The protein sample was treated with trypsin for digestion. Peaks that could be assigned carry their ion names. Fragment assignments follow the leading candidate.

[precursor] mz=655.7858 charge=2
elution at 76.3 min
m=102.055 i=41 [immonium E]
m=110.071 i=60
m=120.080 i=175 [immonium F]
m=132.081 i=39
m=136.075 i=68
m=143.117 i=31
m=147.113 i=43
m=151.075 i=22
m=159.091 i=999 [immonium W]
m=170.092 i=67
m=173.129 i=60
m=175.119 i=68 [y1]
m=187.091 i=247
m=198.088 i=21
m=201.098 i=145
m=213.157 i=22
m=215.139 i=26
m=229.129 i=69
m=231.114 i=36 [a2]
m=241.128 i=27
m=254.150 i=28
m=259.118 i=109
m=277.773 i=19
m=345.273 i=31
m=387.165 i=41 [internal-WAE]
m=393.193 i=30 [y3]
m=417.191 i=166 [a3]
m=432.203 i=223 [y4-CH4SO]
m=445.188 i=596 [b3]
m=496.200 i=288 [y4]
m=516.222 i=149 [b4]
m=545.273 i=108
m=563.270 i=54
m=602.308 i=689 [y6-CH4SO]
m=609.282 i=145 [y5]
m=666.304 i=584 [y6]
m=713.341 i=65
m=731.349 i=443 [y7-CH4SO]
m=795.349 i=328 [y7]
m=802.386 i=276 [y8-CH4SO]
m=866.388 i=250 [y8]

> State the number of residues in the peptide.
Residue count: 11.

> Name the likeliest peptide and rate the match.
(-17.03)-QFWAEGICAM(+15.99)R
Est. probability: 99%